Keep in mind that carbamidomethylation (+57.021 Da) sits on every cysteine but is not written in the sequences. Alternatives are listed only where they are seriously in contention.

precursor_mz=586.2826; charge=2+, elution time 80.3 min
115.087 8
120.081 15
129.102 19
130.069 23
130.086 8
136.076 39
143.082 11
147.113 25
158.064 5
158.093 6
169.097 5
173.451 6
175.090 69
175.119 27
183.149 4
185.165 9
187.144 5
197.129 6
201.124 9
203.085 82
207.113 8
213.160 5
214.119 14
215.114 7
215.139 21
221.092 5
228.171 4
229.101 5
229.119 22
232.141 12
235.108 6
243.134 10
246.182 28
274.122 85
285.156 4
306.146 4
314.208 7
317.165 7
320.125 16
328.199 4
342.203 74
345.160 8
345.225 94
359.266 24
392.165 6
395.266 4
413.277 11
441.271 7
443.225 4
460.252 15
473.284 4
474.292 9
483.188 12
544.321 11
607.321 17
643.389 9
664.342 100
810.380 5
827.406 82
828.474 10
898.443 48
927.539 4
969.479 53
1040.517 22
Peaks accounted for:
115.087 AA-CO internal
120.081 immonium F
136.076 immonium Y
143.082 AA internal
158.093 y1-NH3
175.090 a2
175.119 y1
201.124 DI-CO internal
203.085 b2
207.113 AY-CO internal
214.119 AAA internal
215.114 y2-NH3
221.092 YG internal
229.119 DI internal
232.141 y2
235.108 AY internal
274.122 b3
306.146 AAY internal
317.165 a4
320.125 GFD internal
328.199 y3-NH3
345.160 b4
345.225 y3
443.225 y4-NH3
460.252 y4
483.188 YGFD internal
607.321 y5
664.342 y6
810.380 y7-NH3
827.406 y7
898.443 y8
969.479 y9
1040.517 y10
Shortlist:
- MAAAYGFDIGR (prob. 99%)
PTMs: none; Mass error: +1.3 ppm; Share of listed intensity explained: 71%; Cleavages seen: 10 of 10; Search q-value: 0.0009; From protein: Formate acetyltransferase (pflB, D5RDZ7); Location: 224-234; Protein's organism: Fusobacterium nucleatum; Stretches of unproven order: none

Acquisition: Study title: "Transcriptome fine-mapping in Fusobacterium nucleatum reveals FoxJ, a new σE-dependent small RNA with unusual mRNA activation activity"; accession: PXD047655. Sampled organism(s): Fusobacterium nucleatum subsp. nucleatum ATCC 23726. Experimental condition: strain: ATCC 23726; material: cells; genome: NZ_CP028109.1. Digestion was done with trypsin. Mass spectrometer: Orbitrap Fusion. Fragmentation method: HCD.